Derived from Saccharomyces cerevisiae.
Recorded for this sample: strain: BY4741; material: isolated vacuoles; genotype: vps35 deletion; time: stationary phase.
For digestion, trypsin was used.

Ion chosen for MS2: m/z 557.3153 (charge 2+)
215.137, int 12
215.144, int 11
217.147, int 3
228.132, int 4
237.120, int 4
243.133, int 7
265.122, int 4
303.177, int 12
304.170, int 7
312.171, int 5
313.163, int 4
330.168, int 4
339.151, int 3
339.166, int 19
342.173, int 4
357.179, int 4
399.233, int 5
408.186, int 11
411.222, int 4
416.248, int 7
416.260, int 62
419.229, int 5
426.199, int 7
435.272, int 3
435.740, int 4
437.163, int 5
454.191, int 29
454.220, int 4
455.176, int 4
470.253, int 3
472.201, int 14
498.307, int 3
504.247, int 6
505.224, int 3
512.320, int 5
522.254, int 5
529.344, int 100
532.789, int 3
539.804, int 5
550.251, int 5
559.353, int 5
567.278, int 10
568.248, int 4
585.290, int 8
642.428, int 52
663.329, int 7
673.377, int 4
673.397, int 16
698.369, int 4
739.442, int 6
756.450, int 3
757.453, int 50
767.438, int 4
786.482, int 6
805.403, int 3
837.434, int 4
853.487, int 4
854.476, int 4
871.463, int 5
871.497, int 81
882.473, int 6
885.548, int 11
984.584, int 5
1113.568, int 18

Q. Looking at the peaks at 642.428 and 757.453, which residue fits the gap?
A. Subtraction gives 115.025, which matches the residue mass of aspartate (D) (115.027).

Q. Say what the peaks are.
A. 215.137 -> a2, 228.132 -> int. LN, 243.133 -> b2, 303.177 -> y2, 339.166 -> b3-H2O, 357.179 -> b3, 399.233 -> y3-NH3, 416.260 -> y3, 454.191 -> b4-H2O, 455.176 -> b4-NH3, 472.201 -> b4, 512.320 -> y4-NH3, 529.344 -> y4, 567.278 -> b5-H2O, 585.290 -> b5, 642.428 -> y5, 698.369 -> b6, 739.442 -> y6-H2O, 757.453 -> y6, 853.487 -> y7-H2O, 854.476 -> y7-NH3, 871.497 -> y7, 984.584 -> y8

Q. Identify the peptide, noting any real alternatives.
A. ELNDLLIQR
Reliability: almost certain

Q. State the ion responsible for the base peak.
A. The peak at m/z 529.344 is the ion y4, which here means the last 4 residues (LIQR), charge 1+.

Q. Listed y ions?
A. y2, y3, y4, y5, y6, y7 and y8.